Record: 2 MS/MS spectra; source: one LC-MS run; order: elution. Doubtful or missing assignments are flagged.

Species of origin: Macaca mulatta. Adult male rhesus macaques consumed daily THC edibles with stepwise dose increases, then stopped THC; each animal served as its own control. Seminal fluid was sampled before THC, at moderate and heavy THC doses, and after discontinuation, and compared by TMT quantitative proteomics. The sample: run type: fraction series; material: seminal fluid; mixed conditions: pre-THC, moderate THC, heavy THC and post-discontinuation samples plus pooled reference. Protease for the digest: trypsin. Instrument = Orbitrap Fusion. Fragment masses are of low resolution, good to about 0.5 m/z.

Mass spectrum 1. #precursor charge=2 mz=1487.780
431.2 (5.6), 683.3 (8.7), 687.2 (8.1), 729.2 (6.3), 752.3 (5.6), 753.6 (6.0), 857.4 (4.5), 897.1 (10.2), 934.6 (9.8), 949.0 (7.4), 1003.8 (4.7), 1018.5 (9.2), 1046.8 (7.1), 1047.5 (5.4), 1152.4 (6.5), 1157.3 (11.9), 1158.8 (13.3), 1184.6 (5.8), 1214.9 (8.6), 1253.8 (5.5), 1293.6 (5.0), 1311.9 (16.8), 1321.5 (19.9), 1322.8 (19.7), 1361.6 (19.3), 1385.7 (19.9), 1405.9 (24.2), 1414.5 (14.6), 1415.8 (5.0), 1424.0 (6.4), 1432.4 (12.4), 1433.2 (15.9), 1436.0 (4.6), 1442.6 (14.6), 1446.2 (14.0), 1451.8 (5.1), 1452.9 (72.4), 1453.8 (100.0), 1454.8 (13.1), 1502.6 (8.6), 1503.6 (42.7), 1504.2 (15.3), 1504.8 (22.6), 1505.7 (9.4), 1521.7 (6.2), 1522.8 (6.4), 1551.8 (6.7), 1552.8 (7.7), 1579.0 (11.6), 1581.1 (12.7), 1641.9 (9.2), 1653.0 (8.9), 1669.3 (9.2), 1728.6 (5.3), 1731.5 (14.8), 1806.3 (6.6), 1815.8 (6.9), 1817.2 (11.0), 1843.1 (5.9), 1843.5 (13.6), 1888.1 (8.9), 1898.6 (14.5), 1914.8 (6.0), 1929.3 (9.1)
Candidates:
* [+304.2071]-AFC[+57.0215]SFQIYTVPWQGTMTLSK[+304.2071] selected as M+1	80%
* [+304.2071]-AFC[+57.0215]SFQ[+0.9840]IYTVPWQGTMTLSK[+304.2071]	5%
Assigned peaks for the leading candidate:
1452.9: y10
1551.8: y11
1653.0: y12
1929.3: y14
683.3: b3
1158.8: b7
1321.5: b8
1521.7: b10
1436.0: y10-NH3
1405.9: b9-NH3
1503.6: b10-H2O
1293.6: a8
1522.8: b10 M+1
1552.8: y11 M+1

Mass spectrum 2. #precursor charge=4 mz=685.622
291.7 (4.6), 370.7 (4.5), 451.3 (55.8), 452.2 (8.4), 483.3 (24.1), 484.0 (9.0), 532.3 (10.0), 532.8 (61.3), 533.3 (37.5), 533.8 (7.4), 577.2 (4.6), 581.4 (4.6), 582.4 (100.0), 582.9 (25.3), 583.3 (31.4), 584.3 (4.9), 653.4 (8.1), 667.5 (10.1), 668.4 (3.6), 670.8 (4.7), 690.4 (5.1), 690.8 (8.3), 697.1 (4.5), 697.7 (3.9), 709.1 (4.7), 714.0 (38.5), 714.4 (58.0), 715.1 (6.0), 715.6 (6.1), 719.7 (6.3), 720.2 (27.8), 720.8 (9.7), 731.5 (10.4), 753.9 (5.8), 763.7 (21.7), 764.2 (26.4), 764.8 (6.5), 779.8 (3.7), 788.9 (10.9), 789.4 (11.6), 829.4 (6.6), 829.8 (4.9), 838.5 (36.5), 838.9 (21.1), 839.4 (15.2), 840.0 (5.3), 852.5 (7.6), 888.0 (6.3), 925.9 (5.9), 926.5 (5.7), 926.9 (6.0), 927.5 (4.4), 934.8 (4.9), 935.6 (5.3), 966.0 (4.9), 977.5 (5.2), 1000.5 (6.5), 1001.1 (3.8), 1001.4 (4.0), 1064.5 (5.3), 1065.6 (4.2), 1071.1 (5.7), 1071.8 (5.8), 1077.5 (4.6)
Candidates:
* [+304.2071]-ALFTDLVVDVQDTFMSAMK[+304.2071]	99%
Assigned peaks:
451.3: y1
582.4: y2
653.4: y3
731.5: y10^2+
789.4: y11^2+
838.5: y12^2+
888.0: y13^2+
483.3: b6^2+
1064.5: b7
532.8: b7^2+
452.2: y1 M+1
1065.6: b7 M+1